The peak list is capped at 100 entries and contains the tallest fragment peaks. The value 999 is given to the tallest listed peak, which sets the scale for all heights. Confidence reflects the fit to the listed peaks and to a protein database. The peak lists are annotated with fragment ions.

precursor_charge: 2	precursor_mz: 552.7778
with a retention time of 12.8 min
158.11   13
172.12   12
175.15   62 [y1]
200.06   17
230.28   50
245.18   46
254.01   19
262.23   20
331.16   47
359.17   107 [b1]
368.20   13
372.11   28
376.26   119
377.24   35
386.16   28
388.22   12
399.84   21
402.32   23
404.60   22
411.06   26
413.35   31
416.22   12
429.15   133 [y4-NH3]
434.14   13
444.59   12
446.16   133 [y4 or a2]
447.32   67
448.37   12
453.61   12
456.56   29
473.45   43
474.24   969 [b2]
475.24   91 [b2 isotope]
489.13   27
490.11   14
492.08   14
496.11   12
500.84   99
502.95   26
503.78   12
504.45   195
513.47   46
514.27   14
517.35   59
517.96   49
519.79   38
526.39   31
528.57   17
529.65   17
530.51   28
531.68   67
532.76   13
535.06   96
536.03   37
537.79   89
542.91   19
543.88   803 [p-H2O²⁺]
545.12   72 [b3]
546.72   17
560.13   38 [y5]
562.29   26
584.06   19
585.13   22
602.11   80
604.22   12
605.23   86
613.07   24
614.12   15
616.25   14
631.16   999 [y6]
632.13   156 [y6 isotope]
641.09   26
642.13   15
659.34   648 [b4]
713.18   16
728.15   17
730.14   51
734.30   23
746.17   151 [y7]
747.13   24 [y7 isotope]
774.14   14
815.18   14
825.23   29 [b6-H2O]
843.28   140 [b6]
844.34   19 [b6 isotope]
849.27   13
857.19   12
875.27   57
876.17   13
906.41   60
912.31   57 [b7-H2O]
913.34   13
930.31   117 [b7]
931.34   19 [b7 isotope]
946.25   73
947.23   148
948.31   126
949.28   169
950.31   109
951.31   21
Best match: (+229.16)-EDANPSSR (prob. 0.98)
PTMs: a TMT 6/10/11-plex tag on the N-terminus
Formula: C41[13C]4H74N13[15N]O18
Precursor mass error: +0.0 ppm
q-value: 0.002
Protein: tRNA (guanine(26)-N(2))-dimethyltransferase (Trmt1, Q3TX08)
Residues: 536-543

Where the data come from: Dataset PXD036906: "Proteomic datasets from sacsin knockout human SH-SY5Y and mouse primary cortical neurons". Species sampled: Mus musculus. Protein digestion was performed with trypsin. Precursor fragmentation: CID. Fragments were measured at unit resolution, so match them within 0.5 m/z.